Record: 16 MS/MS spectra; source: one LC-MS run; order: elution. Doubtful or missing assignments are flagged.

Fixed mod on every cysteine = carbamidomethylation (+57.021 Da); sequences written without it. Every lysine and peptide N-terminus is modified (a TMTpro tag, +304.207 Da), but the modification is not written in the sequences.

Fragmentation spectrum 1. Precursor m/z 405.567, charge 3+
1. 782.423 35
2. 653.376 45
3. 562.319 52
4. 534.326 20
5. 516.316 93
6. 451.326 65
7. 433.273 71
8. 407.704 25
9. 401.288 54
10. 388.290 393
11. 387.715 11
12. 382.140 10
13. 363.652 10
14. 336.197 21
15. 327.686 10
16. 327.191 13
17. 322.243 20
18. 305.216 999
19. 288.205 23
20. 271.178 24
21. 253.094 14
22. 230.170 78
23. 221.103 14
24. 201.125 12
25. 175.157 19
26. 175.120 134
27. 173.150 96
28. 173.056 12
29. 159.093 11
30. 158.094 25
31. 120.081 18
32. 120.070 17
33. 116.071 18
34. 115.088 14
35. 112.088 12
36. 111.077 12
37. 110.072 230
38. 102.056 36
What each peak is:
102.056,E immonium
110.072,H immonium
111.077,H immonium iso1
112.088,R-17 immonium
158.094,y1-17
175.120,y1
271.178,y2-17
288.205,y2
305.216,intact tag
327.191,y5^2+
382.140,int EHD
401.288,y3
407.704,b4^2+
433.273,b1
516.316,y4
534.326,a2
562.319,b2
653.376,y5
782.423,y6
Potential peptides:
1) QEHDIIR | secure, 99%

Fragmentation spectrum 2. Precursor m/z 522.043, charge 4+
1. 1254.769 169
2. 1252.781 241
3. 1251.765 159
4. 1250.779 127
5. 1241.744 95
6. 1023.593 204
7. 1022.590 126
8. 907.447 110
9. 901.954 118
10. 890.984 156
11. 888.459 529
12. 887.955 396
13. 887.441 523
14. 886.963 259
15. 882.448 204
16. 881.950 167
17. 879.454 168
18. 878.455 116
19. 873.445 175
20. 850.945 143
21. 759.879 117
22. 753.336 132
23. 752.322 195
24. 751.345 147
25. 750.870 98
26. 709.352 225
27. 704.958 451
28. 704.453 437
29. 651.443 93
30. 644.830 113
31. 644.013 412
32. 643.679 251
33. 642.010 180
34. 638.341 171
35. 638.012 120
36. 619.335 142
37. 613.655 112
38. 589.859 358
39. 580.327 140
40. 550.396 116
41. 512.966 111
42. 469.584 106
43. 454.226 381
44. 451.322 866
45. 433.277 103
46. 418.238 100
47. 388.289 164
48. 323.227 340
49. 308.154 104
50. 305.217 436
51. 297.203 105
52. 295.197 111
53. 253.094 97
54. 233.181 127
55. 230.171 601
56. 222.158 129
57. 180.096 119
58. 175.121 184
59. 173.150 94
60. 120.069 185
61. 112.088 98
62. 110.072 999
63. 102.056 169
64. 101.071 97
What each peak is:
102.056,E immonium
112.088,R-17 immonium
305.217,intact tag
451.322,y1
454.226,b5^2+
550.396,y2
589.859,y7^2+
644.830,b8-17^2+
651.443,y3
709.352,b9-17^2+
759.879,b10-17^2+
879.454,a5
907.447,b5
Potential peptides:
1) SERDDLREETVK | probable, 90%

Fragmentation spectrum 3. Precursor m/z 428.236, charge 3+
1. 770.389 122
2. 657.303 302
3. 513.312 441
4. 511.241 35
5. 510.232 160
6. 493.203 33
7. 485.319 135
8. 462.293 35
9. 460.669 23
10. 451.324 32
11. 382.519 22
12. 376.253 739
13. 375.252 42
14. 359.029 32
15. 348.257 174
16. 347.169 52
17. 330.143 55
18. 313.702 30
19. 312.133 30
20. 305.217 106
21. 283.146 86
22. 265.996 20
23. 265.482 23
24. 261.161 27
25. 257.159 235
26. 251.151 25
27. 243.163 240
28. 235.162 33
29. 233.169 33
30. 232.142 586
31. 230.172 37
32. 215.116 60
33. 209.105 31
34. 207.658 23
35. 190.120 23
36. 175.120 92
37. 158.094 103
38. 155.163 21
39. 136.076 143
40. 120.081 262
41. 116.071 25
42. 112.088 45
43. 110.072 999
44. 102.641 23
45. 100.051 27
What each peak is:
110.072,H immonium
112.088,R-17 immonium
120.081,F immonium
136.076,Y immonium
158.094,y1-17
175.120,y1
215.116,y2-17
232.142,y2
251.151,int HL
257.159,b2^2+
261.161,int LF
305.217,intact tag
313.702,b3^2+
330.143,y3-17
347.169,y3
348.257,a1
376.253,b1
485.319,a2
493.203,y4-17
510.232,y4
513.312,b2
657.303,y5
770.389,y6
Potential peptides:
1) AHLFYDGR | secure, 99%

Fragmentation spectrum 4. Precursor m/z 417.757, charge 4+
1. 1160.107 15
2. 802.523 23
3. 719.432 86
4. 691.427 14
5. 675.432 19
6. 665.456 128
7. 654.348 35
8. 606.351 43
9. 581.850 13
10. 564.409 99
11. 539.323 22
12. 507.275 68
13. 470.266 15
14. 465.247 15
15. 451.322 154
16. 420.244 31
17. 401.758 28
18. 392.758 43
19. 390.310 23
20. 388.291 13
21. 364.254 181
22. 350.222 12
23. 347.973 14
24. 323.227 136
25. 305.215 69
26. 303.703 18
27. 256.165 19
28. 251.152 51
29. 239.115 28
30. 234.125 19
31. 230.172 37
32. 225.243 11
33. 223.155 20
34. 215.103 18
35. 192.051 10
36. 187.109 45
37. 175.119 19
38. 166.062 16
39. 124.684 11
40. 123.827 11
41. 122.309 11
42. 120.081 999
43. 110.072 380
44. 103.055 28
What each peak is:
110.072,H immonium
120.081,F immonium
187.109,int DV-28
215.103,int DV
239.115,int HT
251.152,int LH
305.215,intact tag
350.222,int VLH
392.758,y4-18^2+
401.758,y4^2+
451.322,y1
465.247,int DVLH
539.323,b2
564.409,y2
654.348,b3
665.456,y3
802.523,y4
Potential peptides:
1) FSDVLHTIK | secure, 99%

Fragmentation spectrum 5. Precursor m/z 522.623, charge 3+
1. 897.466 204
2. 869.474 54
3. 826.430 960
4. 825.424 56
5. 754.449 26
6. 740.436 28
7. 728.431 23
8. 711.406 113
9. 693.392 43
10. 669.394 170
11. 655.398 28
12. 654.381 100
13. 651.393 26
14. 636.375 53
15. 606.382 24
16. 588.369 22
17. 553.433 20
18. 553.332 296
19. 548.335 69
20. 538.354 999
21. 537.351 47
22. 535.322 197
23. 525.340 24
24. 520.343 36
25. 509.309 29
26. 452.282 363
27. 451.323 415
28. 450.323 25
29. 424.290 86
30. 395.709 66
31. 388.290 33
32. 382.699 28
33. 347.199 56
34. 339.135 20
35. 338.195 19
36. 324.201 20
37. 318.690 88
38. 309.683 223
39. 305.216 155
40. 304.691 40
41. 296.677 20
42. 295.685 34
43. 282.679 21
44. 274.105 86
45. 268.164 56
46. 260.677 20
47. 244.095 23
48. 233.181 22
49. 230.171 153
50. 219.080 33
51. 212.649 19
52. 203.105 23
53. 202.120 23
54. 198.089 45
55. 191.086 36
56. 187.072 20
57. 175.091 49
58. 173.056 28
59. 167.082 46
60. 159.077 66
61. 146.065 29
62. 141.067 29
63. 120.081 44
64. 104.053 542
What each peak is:
104.053,M immonium
120.081,F immonium
141.067,int TG-18
159.077,int TG
173.056,int GD
187.072,int DA
191.086,int MS-28
203.105,int TT
219.080,int MS
244.095,int GDA
260.677,y2-18^2+
274.105,int TGD
305.216,intact tag
424.290,a1
451.323,y1
452.282,b1
520.343,y2-18
525.340,a2
535.322,b2-18
538.354,y2
553.332,b2
636.375,b3-18
654.381,b3
669.394,y3
693.392,b4-18
711.406,b4
740.436,y4
826.430,b5
869.474,a6
897.466,b6
Potential peptides:
1) FTTGDAMSK | secure, 99%

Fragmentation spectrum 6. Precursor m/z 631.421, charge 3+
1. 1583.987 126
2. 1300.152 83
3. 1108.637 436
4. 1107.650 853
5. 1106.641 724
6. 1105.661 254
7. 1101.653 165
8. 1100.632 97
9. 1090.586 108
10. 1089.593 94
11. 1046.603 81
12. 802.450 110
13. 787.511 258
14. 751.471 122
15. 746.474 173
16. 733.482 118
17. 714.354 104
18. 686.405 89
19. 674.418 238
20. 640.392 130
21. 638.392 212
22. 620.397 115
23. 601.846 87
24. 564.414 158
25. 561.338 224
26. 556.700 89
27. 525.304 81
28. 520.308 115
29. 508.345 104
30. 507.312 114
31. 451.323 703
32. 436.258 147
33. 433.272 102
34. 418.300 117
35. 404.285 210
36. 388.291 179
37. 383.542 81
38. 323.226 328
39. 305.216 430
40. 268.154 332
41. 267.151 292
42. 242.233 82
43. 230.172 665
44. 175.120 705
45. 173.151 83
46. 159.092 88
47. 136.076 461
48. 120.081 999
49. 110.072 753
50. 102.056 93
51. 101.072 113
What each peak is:
136.076,Y immonium
305.216,intact tag
451.323,y1
507.312,b2
620.397,b3
733.482,b4
Potential peptides:
1) TTILYKLK | probable, 90%

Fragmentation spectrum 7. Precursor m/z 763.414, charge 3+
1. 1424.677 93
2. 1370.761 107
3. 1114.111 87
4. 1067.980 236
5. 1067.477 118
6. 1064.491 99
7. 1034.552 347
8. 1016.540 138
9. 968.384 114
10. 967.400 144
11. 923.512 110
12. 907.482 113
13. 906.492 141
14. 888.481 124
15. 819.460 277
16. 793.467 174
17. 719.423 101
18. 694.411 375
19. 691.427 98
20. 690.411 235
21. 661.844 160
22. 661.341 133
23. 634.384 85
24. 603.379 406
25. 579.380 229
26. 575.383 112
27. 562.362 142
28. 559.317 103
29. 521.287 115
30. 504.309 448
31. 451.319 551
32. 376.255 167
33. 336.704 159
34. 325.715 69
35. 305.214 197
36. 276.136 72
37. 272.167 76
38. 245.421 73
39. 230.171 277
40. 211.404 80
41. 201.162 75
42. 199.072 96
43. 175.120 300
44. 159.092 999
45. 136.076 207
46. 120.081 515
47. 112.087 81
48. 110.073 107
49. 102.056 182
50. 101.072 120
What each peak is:
101.072,Q immonium
102.056,E immonium
120.081,F immonium
159.092,W immonium
276.136,int FQ
305.214,intact tag
376.255,b1
451.319,y1
504.309,b2
562.362,y2-17
575.383,a3
579.380,y2
603.379,b3
690.411,b4
694.411,y3
793.467,y4
819.460,b5
888.481,b6-18
906.492,b6
1016.540,b7-18
1034.552,b7
Potential peptides:
1) AQVSESQWFQVDQK | secure, 99%

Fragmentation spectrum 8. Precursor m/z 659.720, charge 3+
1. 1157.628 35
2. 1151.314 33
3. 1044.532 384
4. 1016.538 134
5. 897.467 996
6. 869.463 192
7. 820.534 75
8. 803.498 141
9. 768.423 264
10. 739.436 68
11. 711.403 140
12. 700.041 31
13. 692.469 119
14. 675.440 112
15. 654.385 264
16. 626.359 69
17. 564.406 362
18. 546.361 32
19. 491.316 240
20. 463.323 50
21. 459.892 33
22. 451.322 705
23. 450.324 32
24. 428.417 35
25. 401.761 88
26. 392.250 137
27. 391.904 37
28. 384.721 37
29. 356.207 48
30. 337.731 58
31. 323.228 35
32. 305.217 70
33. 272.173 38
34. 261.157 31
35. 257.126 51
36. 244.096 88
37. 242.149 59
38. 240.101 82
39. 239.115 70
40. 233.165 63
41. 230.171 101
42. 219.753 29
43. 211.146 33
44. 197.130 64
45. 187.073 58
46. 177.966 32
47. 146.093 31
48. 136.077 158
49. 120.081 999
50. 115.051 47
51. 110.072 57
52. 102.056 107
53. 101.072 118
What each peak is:
101.072,Q immonium
102.056,E immonium
115.051,int GG
120.081,F immonium
136.077,Y immonium
187.073,int GE
242.149,int IQ
244.096,int GGE
257.126,int QQ
305.217,intact tag
392.250,b1
451.322,y1
463.323,a2
491.316,b2
564.406,y2
654.385,b3
675.440,y3-17
692.469,y3
711.403,b4
768.423,b5
803.498,y4-17
820.534,y4
897.467,b6
1016.538,a7
1044.532,b7
1157.628,b8
Potential peptides:
1) SVYGGEFIQQLK | secure, 99%

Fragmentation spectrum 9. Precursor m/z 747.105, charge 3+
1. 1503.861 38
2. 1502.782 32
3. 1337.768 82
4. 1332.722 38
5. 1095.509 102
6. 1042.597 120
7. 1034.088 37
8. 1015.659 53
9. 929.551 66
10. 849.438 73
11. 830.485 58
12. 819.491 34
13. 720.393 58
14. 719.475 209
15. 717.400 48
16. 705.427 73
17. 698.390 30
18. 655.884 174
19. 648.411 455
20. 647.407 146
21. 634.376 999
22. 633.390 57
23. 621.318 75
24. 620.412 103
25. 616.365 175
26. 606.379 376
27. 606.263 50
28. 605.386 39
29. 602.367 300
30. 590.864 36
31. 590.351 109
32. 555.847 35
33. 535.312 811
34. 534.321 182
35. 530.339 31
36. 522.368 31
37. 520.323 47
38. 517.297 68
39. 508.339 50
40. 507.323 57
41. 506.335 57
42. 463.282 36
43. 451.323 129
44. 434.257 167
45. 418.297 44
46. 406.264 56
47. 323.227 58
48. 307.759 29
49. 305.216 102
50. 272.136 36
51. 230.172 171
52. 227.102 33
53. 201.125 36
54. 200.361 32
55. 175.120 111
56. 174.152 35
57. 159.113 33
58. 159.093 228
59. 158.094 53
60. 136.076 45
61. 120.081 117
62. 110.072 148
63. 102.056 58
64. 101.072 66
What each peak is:
102.056,E immonium
158.094,y1-17
175.120,y1
272.136,y2-17
305.216,intact tag
520.323,b4^2+
555.847,b5^2+
602.367,y5
655.884,b7^2+
705.427,b8^2+
717.400,y6
819.491,b10^2+
830.485,y7
929.551,y8
1502.782,y14
Potential peptides:
1) KNSTAAEVIDSLINR | probable, 90%

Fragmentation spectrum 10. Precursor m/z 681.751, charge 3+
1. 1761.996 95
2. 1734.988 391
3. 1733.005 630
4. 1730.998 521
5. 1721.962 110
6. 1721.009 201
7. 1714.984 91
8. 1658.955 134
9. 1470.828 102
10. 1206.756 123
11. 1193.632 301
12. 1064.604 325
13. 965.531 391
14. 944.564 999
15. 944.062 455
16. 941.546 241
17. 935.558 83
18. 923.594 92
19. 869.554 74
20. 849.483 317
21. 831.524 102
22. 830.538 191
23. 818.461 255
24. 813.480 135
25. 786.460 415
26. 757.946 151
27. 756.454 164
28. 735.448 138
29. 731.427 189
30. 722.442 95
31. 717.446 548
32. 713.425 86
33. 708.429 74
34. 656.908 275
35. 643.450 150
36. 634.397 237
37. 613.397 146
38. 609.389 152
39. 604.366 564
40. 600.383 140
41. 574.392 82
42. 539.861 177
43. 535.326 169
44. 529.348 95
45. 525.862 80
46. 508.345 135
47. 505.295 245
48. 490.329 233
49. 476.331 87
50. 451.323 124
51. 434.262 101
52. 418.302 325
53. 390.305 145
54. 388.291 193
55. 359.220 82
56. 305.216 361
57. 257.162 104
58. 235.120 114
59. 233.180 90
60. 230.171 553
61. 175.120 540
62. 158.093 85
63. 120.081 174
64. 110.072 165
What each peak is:
120.081,F immonium
158.093,y1-17
175.120,y1
257.162,y2-17
305.216,intact tag
390.305,a1
418.302,b1
490.329,b3^2+
529.348,y5
539.861,b4^2+
600.383,y6
613.397,b5^2+
656.908,b6^2+
713.425,b7-18^2+
722.442,b7^2+
731.427,y7
757.946,b8^2+
786.460,b9^2+
813.480,y12^2+
818.461,y8
965.531,y9
1064.604,y10
1193.632,y11
Potential peptides:
1) LKEVFSMAGVVVR | secure, 99%
Probable second peptide in the scan: EAVILPIKFPHLFTGK, 4+, precursor 681.43. Ions: y1 451.323, b2 505.295, y2 508.345, b3 604.366, y3 609.389, b4 717.446, b5 830.538

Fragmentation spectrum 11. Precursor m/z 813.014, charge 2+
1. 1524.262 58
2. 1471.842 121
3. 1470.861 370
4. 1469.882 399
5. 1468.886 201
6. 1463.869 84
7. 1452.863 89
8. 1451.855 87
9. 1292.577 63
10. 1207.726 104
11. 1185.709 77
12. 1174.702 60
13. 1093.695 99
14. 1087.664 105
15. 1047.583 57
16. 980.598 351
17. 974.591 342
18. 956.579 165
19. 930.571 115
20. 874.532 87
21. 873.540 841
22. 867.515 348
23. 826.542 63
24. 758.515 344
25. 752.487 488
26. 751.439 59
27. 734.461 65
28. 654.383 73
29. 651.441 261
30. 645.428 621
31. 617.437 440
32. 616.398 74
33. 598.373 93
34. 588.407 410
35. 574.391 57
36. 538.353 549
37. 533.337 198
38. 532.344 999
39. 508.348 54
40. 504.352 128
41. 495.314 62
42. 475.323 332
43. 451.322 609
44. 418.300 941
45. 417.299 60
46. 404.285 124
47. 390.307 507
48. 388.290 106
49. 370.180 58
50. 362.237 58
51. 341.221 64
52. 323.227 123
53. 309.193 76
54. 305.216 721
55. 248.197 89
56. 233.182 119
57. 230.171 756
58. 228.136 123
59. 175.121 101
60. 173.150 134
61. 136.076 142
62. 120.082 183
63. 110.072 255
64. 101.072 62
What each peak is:
228.136,int NI
305.216,intact tag
341.221,int NIL
390.307,a1
418.300,b1
451.322,y1
504.352,a2
532.344,b2
538.353,y2
617.437,a3
645.428,b3
651.441,y3
752.487,y4
758.515,b4
867.515,y5
873.540,b5
956.579,b6-18
974.591,b6
980.598,y6
1087.664,b7
1093.695,y7
1174.702,b8
1207.726,y8
Potential peptides:
1) LNILDTLSK | secure, 99%

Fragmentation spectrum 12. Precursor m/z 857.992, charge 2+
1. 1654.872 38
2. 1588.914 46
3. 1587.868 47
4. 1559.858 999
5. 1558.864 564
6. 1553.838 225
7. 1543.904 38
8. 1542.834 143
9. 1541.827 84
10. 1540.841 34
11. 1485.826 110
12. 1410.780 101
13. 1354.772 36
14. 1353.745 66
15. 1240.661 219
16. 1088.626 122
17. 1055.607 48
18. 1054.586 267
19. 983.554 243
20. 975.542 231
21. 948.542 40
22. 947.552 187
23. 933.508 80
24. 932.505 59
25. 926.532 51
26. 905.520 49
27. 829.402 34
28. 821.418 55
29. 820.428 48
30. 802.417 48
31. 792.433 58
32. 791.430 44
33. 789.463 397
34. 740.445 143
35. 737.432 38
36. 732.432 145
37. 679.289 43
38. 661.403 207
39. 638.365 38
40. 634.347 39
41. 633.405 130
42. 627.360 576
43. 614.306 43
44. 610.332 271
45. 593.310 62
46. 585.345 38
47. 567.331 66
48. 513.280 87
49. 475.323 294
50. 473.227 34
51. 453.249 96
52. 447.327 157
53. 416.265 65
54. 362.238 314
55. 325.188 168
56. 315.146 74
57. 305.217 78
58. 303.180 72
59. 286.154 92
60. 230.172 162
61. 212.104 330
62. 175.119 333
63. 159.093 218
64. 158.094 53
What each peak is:
158.094,y1-17
159.093,W immonium
175.119,y1
212.104,int PN
286.154,y2-17
303.180,y2
305.217,intact tag
315.146,int WAG
325.188,int IPN
362.238,b1
416.265,y3
447.327,a2
453.249,int PNIQ
475.323,b2
513.280,y4-17
610.332,y5-17
627.360,y5
633.405,a3
661.403,b3
732.432,b4
740.445,y6
789.463,b5
926.532,y7
947.552,a6
975.542,b6
983.554,y8
1054.586,y9
1088.626,b7
1240.661,y10
1353.745,y11
Potential peptides:
1) GLWAGWIPNIQR | secure, 99%

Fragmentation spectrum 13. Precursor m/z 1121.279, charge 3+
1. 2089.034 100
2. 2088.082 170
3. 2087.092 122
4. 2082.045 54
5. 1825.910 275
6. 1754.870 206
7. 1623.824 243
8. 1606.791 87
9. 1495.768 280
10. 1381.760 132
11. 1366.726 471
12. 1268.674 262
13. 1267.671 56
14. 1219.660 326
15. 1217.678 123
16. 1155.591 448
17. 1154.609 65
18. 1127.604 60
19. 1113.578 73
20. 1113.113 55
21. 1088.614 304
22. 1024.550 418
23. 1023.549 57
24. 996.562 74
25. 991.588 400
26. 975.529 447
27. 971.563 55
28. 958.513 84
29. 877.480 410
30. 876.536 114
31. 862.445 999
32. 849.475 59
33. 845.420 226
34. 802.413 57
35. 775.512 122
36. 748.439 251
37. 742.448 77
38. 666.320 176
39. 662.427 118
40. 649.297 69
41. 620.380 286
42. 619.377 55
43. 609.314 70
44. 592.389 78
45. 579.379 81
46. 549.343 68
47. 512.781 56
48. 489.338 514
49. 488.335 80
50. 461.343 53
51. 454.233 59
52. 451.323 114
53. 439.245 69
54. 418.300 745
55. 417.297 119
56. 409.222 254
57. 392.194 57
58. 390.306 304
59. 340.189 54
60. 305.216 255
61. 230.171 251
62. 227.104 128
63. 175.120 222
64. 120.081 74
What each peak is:
305.216,intact tag
340.189,int PEI
390.306,a1
418.300,b1
451.323,y1
549.343,b2
579.379,y2
662.427,b3
742.448,y3
775.512,b4
971.563,y6
991.588,b6
1217.678,b8
Potential peptides:
1) IMLLTDPEIESSLLISSDEGATYQK | probable, 90%
Probable second peptide in the scan: LAMQEFMILPVGAESFR, 2+, precursor 1122.10. Ions: y1 175.120, y3 409.222, b2 489.338, b3 620.380, b4 748.439, y8 862.445, b5 877.480, y9 975.529, b6 1024.550, y10 1088.614, b7 1155.591, y11 1219.660, b8 1268.674, y12 1366.726, b9 1381.760, y13 1495.768, y14 1623.824, y15 1754.870, y16 1825.910

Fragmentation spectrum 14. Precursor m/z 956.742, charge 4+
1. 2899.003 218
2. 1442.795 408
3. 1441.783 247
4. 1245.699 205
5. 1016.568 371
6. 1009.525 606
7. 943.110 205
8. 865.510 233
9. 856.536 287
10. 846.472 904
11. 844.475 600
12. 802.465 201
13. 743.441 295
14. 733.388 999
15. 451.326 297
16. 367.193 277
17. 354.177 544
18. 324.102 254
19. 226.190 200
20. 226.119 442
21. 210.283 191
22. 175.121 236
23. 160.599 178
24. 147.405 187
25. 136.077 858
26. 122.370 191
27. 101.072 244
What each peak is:
101.072,Q immonium
136.077,Y immonium
175.121,y1
226.119,int PQ
324.102,int YC
733.388,b4
743.441,y6
846.472,b5
856.536,y7
1009.525,b6
1016.568,y8
1441.783,y12
1442.795,y12 iso1
Potential peptides:
1) GENQLYCYEVTPQQPALSPVTQCILENVLR | probable, 90%

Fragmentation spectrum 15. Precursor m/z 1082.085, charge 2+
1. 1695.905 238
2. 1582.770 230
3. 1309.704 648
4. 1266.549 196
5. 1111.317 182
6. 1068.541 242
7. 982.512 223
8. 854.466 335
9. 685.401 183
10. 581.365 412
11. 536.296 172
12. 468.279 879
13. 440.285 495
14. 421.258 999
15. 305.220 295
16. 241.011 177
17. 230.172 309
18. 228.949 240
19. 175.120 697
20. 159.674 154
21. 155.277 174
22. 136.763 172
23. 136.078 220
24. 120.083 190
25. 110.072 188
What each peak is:
120.083,F immonium
136.078,Y immonium
175.120,y1
421.258,y3
440.285,a1
468.279,b1
536.296,y4
581.365,b2
854.466,b5
982.512,b6
1068.541,y9
1309.704,y11
1582.770,y14
1695.905,y15
Potential peptides:
1) YITGDQLGALYQDFVR | probable, 90%

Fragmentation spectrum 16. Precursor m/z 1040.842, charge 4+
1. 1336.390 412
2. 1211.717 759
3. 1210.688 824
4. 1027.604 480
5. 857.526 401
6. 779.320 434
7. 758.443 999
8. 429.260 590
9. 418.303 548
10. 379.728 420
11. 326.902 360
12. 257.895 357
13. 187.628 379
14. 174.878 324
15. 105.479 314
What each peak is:
418.303,b1
758.443,b4
1027.604,b7
1210.688,y7
Potential peptides:
1) LPENVVAVPNLSEAVQDADLLVFVIPHQFIHK | uncertain, 60%

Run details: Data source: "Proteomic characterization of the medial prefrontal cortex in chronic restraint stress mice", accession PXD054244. The sample material stems from Mus musculus. Recorded for this sample: material: medial prefrontal cortex. Peptides were generated by digestion with trypsin. Analysis was carried out on Orbitrap Fusion Lumos.